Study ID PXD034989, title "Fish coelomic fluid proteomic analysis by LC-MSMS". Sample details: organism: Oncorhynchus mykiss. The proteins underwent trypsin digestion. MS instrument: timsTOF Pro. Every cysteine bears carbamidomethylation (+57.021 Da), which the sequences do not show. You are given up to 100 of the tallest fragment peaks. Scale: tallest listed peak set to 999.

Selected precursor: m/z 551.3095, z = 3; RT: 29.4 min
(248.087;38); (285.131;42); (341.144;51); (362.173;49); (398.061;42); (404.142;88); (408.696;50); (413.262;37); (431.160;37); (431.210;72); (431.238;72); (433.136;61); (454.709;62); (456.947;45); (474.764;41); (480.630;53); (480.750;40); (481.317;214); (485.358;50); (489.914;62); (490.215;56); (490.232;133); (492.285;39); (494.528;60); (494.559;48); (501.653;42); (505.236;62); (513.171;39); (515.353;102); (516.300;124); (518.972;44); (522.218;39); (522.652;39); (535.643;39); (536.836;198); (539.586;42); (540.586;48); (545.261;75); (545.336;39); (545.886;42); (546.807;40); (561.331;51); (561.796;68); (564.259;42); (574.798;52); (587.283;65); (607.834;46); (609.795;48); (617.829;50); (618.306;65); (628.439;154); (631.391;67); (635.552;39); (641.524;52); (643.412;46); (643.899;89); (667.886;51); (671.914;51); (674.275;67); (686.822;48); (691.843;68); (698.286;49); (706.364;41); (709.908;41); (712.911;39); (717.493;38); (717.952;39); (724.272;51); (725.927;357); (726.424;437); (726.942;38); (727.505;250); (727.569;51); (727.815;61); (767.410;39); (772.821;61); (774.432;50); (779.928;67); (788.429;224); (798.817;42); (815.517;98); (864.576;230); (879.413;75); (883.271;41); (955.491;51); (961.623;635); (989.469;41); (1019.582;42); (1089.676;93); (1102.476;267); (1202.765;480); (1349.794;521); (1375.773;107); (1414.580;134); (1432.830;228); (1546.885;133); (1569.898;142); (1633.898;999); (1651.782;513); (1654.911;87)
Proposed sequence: SNTM(+15.99)LQPHVILAIAK (secure, 99%)
PTMs: oxidation on M4; Formula: C73H126N20O21S; Theoretical neutral mass: 1650.9127 Da; Explained intensity: 43%
Annotation: internal TM(+15.99)L 362.17, b4-17 433.14, b8-17^2+ 454.71, y9^2+ 481.32, internal TM(+15.99)LQ 490.23, y5 515.35, y10-17^2+ 536.84, y10^2+ 545.34, y6 628.44, internal PHVILA 631.39, b6-17 674.28, y13^2+ 725.93, y13^2+ isotope 726.42, y7 727.51, y14-17^2+ 774.43, y8 864.58, y9 961.62, y10 1089.68, y11 1202.77, y12 1349.79, y13-18 1432.83, y14-18 1546.89